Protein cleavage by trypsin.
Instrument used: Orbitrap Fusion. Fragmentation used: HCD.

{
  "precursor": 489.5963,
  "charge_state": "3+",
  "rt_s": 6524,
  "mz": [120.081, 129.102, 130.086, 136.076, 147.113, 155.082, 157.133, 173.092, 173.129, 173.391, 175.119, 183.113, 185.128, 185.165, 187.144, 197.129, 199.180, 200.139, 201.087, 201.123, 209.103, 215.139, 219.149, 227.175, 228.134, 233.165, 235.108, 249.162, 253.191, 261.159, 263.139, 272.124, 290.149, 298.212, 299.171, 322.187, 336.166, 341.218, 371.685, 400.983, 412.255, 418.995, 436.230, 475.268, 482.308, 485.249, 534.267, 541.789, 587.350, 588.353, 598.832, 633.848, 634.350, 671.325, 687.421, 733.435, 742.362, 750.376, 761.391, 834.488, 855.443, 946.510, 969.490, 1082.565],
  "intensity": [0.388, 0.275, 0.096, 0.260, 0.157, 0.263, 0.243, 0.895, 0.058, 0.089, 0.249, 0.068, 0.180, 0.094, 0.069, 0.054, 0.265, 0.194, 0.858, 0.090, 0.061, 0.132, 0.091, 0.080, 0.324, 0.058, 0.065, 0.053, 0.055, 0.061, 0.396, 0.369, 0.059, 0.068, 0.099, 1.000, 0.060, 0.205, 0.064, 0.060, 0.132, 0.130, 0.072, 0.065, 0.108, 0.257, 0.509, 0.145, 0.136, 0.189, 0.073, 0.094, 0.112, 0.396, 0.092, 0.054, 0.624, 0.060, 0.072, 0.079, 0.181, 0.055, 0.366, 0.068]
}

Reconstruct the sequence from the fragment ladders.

The precursor at m/z 489.5963 with charge 3+ has a neutral mass of 1465.767 Da.

Take water plus a proton (19.018) as the start and read the y series from the C-terminus:
y1 175.119: +156.101 = R
y2 322.187: +147.068 = F
y4 534.267: +212.080 = possibly D + P (order not shown)
y5 671.325: +137.058 = H
y6 742.362: +71.037 = A
y7 855.443: +113.081 = L/I
y8 969.490: +114.047 = N
y9 1082.565: +113.075 = L/I
Mass difference, last y ion to MH+: 384.21 = residues not identified by this step

For the b series, read from the N-terminus and start from a proton (1.007):
b2 201.087: +200.080 = possibly A + E (order not shown)
b3 272.124: +71.037 = A

The complement of y 1082.565 lies 113.09 from b 272.124: L/I

Sequence with mass gaps: <gap 200.080>ALLNLAH<gap 212.080>FR. L stands for leucine or isoleucine, which have the same mass.

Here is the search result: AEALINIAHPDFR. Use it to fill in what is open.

200.080 Da is AE, whose residues add up to 200.080.
212.080 Da is PD, whose residues add up to 212.080.
The whole peptide comes to 1465.768 Da, against 1465.767 measured.

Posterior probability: 99%
Annotated peaks:
120.081  imm. F
157.133  int AL-CO
173.092  a2+
175.119  y1+
185.128  int AL
199.180  int LI-CO
200.139  int IN-CO
201.087  b2+
209.103  int AH
227.175  int LI
228.134  int IN
272.124  b3+
298.212  int ALI
299.171  int NIA
322.187  y2+
336.166  y5++
341.218  int LIN
371.685  y6++
412.255  int ALIN
436.230  int NIAH
485.249  y8++
534.267  y4+
541.789  y9++
633.848  y11++
634.350  y11++ isotope
671.325  y5+
742.362  y6+
855.443  y7+
969.490  y8+
1082.565  y9+